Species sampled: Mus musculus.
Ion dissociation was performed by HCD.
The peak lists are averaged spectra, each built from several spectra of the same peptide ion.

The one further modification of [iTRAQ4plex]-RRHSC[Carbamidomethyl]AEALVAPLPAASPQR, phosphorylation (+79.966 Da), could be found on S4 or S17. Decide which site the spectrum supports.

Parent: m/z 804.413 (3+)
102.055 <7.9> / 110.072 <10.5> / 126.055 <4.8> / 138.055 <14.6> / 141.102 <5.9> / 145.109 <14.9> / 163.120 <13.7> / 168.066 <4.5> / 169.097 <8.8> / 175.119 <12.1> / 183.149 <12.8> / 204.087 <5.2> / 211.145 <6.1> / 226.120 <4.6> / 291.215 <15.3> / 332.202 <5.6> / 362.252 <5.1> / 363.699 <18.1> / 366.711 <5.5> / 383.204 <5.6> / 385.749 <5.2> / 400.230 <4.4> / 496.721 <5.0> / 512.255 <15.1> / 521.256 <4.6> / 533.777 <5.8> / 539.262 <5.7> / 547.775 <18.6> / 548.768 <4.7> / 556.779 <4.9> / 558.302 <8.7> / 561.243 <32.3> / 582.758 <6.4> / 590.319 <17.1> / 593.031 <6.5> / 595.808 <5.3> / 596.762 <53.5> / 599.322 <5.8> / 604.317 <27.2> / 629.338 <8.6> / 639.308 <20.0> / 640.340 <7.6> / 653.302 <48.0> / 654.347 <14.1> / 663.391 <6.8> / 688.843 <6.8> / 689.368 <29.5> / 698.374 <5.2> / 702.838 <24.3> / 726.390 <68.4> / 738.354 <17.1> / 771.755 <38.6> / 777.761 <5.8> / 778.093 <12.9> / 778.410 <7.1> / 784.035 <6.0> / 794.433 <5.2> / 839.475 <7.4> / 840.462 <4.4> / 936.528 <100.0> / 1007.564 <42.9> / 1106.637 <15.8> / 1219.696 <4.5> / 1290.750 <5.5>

The modified site is S4, giving [iTRAQ4plex]-RRHS[Phospho]C[Carbamidomethyl]AEALVAPLPAASPQR. Localization to S4 is in line with b8^2 at 596.762, y7 at 726.390 and y9 at 936.528; localization to S17 is not.

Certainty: 99%
Peaks accounted for:
y1: 175.12
y3: 400.23
y5: 558.30
y6: 629.34
y7: 726.39
y7^2: 363.70
y8: 839.48
y9: 936.53
y10: 1007.56
y11: 1106.64
y13: 1290.75
b6^2: 496.72
b7^2: 561.24
b8^2: 596.76
b9^2: 653.30
b10^2: 702.84
b11^2: 738.35
y3-NH3: 383.20
b4-H3PO4: 663.39
b4-H3PO4^2: 332.20
b7-H3PO4^2: 512.26
b8-H3PO4^2: 547.78
b9-H3PO4^2: 604.32
b11-H3PO4^2: 689.37
b13-H3PO4^2: 794.43
p-H3PO4^3: 771.76
int. AP-CO: 141.10
int. AP: 169.10
int. PL-CO: 183.15
int. PL: 211.15
int. PQ: 226.12
imm E: 102.06
imm H: 110.07
intact tag: 145.11